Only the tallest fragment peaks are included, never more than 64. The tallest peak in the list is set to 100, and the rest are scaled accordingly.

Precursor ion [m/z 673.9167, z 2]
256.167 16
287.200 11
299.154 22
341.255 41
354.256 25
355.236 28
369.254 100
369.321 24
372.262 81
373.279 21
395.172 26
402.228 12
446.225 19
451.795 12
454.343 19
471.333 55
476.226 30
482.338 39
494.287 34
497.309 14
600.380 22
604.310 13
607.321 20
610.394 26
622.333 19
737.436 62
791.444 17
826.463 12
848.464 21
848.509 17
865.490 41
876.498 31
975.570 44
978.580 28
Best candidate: LAALLQHEVKPK
Estimated confidence: almost certain, 98%
Alternatives: n/a
Modified residues: none | Theoretical neutral mass: 1345.8082 Da | Backbone bonds with an ion: 7 of 11 | Source protein: Predicted protein (LOC123449400, F2D8E6) | Residues: 238-249 | Species: Hordeum vulgare
Ions assigned: y3 at 372.26, y4 at 471.33, y5 at 600.38, y6 at 737.44, y7 at 865.49, y8 at 978.58, b3 at 256.17, b4 at 369.25, b5 at 482.34, b6 at 610.39, b8 at 876.50, b9 at 975.57, y3-NH3 at 355.24, y7-NH3 at 848.46, a4 at 341.26, a5 at 454.34, a8 at 848.51, internal-QHE at 395.17

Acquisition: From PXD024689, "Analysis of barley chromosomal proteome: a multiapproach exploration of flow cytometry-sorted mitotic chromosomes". The sample was prepared from Hordeum vulgare. Formaldehyde-fixed flow-sorted chromosomes were decrosslinked by heat, DNA digested by nuclease, proteins digested with trypsin in-gel or in-solution, peptides fractionated by SCX or reversed-phase microgradient, then nanoLC-MS/MS on a maXis UHR-Q-TOF, top-5 data-dependent CID. Experimental condition: strain: Morex. Digestion: trypsin. MS/MS acquired on maXis.